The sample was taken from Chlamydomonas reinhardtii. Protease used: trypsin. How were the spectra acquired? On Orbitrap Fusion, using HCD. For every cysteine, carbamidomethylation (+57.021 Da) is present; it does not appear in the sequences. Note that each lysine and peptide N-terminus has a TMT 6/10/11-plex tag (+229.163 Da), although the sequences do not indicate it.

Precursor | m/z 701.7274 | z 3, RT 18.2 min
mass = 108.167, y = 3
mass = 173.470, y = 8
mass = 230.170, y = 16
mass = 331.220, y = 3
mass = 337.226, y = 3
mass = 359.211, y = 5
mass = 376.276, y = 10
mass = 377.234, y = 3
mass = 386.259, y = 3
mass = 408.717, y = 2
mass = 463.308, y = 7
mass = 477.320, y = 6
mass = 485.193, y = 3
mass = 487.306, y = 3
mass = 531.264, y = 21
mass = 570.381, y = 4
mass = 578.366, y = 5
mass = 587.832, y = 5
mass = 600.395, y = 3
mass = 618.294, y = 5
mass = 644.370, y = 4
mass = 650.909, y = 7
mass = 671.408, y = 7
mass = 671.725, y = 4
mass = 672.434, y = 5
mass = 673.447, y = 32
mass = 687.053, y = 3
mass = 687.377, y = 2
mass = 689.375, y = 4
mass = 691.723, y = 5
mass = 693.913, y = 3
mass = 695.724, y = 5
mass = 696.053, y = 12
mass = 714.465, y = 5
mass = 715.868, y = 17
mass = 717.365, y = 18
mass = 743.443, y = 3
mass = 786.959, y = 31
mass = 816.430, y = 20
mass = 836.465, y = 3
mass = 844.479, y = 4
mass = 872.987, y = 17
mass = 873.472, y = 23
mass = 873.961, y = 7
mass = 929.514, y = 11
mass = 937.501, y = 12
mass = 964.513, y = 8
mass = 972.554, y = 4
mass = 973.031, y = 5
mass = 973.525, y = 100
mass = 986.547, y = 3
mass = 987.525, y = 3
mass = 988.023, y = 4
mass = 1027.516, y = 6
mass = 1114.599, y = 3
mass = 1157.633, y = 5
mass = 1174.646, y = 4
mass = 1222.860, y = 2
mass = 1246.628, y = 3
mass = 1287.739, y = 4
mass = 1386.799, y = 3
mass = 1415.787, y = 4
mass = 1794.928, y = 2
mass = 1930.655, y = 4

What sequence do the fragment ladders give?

Neutral precursor mass: 2102.160 Da, from m/z 701.7274 at charge 3+.

y series, reading in from the C-terminus, initial value water plus a proton (19.018):
y1 376.276: +357.258 = K(+229.16)
y2 463.308: +87.032 = S
y4 673.447: +210.139 = a gap consistent with L/I + P
y ion 1174.646: +501.199 = residues left unassigned
y ion 1287.739: +113.093 = L/I
y ion 1386.799: +99.060 = V
From the last y ion to the intact peptide (MH+): 716.37 = residues left unassigned

The b ions, taken from the N-terminus, build up from a proton (1.007):
b1 359.211: +358.204 = E with the terminal +229.16
b3 531.264: +172.053 = a gap consistent with D + G
b4 618.294: +87.030 = S
b5 717.365: +99.071 = V
b6 816.430: +99.065 = V
b7 929.514: +113.084 = L/I
b8 986.547: +57.033 = G
b9 1114.599: +128.052 = Q

Joining the ladders at b 1114.599 and y 673.447: 316.13 = a gap consistent with C(+57.02) + R

Combined: E[172.053]SVVLGQ[316.13][210.139]SK. These steps give only the mass of each gap. Leu and Ile weigh the same, so both are written L.

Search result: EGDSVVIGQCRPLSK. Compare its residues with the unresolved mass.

GD weighs 172.048, for the gap of 172.053.
C(cam)R weighs 316.132, for the gap of 316.13.
PL weighs 210.137, for the gap of 210.139.
Whole peptide: calculated 2102.156 Da, measured 2102.160.

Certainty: confident, 99%
Explained peaks: 673.45 -> y4, 786.96 -> y12++, 531.26 -> b3, 816.43 -> b6, 717.37 -> b5, 715.87 -> b11++, 872.99 -> y14++, 230.17 -> tag ion, 696.05 -> precursor-NH3+++, 929.51 -> b7, 376.28 -> y1, 463.31 -> y2, 695.72 -> precursor-H2O+++, 359.21 -> b1, 618.29 -> b4, 587.83 -> y8++, 1157.63 -> y8-NH3, 972.55 -> y6-NH3, 1174.65 -> y8, 844.48 -> y13++, 1287.74 -> y9, 644.37 -> y9++, 693.91 -> y10++, 986.55 -> b8, 331.22 -> a1, 1114.60 -> b9, 1386.80 -> y10, 743.44 -> y11++, 337.23 -> y4++